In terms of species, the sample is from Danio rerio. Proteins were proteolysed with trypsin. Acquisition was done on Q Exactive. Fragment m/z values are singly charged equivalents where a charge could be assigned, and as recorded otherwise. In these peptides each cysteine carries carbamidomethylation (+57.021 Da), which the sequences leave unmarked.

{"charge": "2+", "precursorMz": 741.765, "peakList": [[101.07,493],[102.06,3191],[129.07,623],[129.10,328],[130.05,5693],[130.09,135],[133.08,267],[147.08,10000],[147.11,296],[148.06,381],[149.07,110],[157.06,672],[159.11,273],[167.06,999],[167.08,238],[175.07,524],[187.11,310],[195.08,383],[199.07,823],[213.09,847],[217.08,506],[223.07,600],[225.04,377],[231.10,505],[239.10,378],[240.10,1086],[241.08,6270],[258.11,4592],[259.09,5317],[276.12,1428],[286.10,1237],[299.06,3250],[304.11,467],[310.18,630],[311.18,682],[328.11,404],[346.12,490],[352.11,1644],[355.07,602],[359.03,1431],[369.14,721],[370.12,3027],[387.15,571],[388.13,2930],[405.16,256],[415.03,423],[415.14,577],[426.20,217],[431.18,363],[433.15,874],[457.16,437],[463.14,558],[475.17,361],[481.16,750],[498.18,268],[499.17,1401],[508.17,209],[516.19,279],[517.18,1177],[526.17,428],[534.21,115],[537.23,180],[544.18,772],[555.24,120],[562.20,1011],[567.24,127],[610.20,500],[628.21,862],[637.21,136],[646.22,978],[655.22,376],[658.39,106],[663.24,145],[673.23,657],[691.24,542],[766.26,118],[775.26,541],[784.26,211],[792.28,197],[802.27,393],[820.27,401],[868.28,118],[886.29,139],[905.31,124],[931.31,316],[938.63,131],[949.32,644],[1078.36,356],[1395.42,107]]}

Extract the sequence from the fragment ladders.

The 2+ precursor ion, m/z 741.765, has neutral mass 1481.515 Da.

y ions in order from the C-terminus, measured from water plus a proton (19.018):
y1 147.08: +128.06 = Q
y2 276.12: +129.04 = E
y3 405.16: +129.04 = E
y4 534.21: +129.05 = E
y5 663.24: +129.03 = E
y6 792.28: +129.04 = E
Going from the last y ion to the whole peptide (MH+): 690.24 = an unassigned stretch

b-ion ladder, read starting at the N-terminus, from a single proton (1.007):
b2 175.07: +174.06 = a mass that would fit S + S
b3 304.11: +129.04 = E
b4 433.15: +129.04 = E
b5 562.20: +129.05 = E
b6 691.24: +129.04 = E
b7 820.27: +129.03 = E
b8 949.32: +129.05 = E
b9 1078.36: +129.04 = E
Gap from the last b ion to MH+ - H2O: 386.15 = an unassigned stretch

Together the steps give [gap 174.06]EEEEEEEEEQ, with each open stretch written as its mass.

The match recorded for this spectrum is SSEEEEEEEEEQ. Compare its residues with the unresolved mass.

SS accounts for the 174.06 gap (calc. 174.064).
Total: 1481.517 Da calculated, 1481.515 Da from the precursor.

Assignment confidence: near certain, 99%
What each peak is: 147.08 is y1 +Q, 276.12 is y2 +E, 405.16 is y3 +E, 534.21 is y4 +E, 663.24 is y5 +E, 792.28 is y6 +E, 175.07 is b2 +SS, 304.11 is b3 +E, 433.15 is b4 +E, 562.20 is b5 +E, 691.24 is b6 +E, 820.27 is b7 +E, 949.32 is b8 +E, 1078.36 is b9 +E, 129.07 is y1-H2O, 130.05 is y1-NH3, 258.11 is y2-H2O, 259.09 is y2-NH3, 387.15 is y3-H2O, 388.13 is y3-NH3, 516.19 is y4-H2O, 517.18 is y4-NH3, 646.22 is y5-NH3, 775.26 is y6-NH3, 157.06 is b2-H2O, 286.10 is b3-H2O, 415.14 is b4-H2O, 544.18 is b5-H2O, 673.23 is b6-H2O, 802.27 is b7-H2O, 931.31 is b8-H2O, 199.07 is int(SE-H2O), 217.08 is int(SE), 328.11 is int(SEE-H2O), 346.12 is int(SEE), 475.17 is int(SEEE), 101.07 is immonium Q, 102.06 is immonium E